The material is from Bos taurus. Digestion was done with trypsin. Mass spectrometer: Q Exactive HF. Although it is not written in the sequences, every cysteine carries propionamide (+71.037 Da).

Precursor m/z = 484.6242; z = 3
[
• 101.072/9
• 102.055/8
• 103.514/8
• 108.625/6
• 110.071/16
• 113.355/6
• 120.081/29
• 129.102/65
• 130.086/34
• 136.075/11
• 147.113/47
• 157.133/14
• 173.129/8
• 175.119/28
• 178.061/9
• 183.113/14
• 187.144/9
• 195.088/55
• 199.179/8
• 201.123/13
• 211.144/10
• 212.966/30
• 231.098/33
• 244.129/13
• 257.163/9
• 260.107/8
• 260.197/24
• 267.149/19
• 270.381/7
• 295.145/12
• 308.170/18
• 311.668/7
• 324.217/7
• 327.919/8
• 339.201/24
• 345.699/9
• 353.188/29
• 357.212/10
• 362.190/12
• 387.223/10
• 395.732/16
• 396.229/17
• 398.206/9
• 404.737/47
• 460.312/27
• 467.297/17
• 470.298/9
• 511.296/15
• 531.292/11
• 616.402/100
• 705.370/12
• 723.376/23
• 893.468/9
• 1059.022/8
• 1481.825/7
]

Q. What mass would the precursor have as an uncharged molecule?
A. 1450.851 Da = 3 × (m/z − 1.00728).

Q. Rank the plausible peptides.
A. GHLKADTIGVSLIK (confidence 99%)

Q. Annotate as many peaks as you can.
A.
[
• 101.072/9 [?]
• 102.055/8 [?]
• 103.514/8 [?]
• 108.625/6 [?]
• 110.071/16 [imm H]
• 113.355/6 [?]
• 120.081/29 [?]
• 129.102/65 [y1-H2O]
• 130.086/34 [y1-NH3]
• 136.075/11 [?]
• 147.113/47 [y1]
• 157.133/14 [?]
• 173.129/8 [internal SL-CO]
• 175.119/28 [?]
• 178.061/9 [?]
• 183.113/14 [internal SL-H2O]
• 187.144/9 [y3++]
• 195.088/55 [b2]
• 199.179/8 [?]
• 201.123/13 [internal SL]
• 211.144/10 [?]
• 212.966/30 [?]
• 231.098/33 [?]
• 244.129/13 [internal GVS]
• 257.163/9 [?]
• 260.107/8 [?]
• 260.197/24 [y2]
• 267.149/19 [?]
• 270.381/7 [?]
• 295.145/12 [?]
• 308.170/18 [b3]
• 311.668/7 [b6++]
• 324.217/7 [?]
• 327.919/8 [?]
• 339.201/24 [?]
• 345.699/9 [?]
• 353.188/29 [b7-H2O++]
• 357.212/10 [internal IGVS]
• 362.190/12 [b7++]
• 387.223/10 [?]
• 395.732/16 [?]
• 396.229/17 [?]
• 398.206/9 [?]
• 404.737/47 [?]
• 460.312/27 [y4]
• 467.297/17 [?]
• 470.298/9 [?]
• 511.296/15 [?]
• 531.292/11 [b11-H2O++]
• 616.402/100 [y6]
• 705.370/12 [b7-H2O]
• 723.376/23 [b7]
• 893.468/9 [?]
• 1059.022/8 [?]
• 1481.825/7 [?]
]

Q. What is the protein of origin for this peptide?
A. Glycerol-3-phosphate dehydrogenase [NAD(+)], cytoplasmic (GPD1, Q5EA88), residues 107 to 120.